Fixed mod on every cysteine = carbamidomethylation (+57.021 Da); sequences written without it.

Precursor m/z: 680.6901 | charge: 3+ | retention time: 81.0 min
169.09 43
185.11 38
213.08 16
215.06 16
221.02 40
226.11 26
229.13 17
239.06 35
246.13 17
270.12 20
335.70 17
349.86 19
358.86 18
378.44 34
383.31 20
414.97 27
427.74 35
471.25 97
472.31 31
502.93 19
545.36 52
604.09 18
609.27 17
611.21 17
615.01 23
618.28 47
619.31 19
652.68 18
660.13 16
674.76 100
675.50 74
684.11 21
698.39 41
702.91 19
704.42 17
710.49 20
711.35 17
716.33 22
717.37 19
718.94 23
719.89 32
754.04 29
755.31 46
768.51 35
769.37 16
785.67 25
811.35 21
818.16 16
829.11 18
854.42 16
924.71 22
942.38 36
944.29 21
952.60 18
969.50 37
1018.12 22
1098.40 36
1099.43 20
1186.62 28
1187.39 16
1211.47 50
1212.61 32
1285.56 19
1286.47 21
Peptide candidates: {"HTTFQTILEDVHFPQVK": "99%"}
PTMs: none; Calculated mass: 2039.0476 Da; Error: +0.4 ppm; Share of listed intensity explained: 50%; Bonds covered: 10 of 16; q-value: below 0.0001; Source protein: Phosphoribosylamine--glycine ligase (purD, D6GSD6); Location: 647-663; Precursor neutral mass: 2039.048 Da; Order not shown by the fragments: H1-T2, T3-T6, P14-Q15, V16-K17
Labelled peaks: {"b2-H2O": 221.02, "y2-NH3": 229.13, "b2": 239.06, "y2": 246.13, "b6^2": 358.86, "y6^2": 378.44, "y7^2": 427.74, "y4": 471.25, "y4 13C": 472.31, "y5": 618.28, "y5 13C": 619.31, "precursor-H2O^3": 674.76, "b12-H2O^2": 702.91, "y12-H2O^2": 704.42, "b6": 716.33, "y6": 755.31, "b13^2": 785.67, "b7-H2O": 811.35, "y7": 854.42, "b8": 942.38, "y8": 969.50, "y9": 1098.40, "y9 13C": 1099.43, "b10": 1186.62, "y10": 1211.47, "y10 13C": 1212.61, "b11": 1285.56}

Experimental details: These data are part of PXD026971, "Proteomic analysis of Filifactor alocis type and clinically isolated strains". The sample derives from Filifactor alocis. Conditions of this sample: material: cells; medium: fastidious anaerobe agar; time: 3 days; extract: tryptic digest (PreOmics iST). The digesting enzyme was trypsin. Acquisition details: instrument Orbitrap Fusion, fragmentation HCD. Fragment tolerance: 0.5 m/z.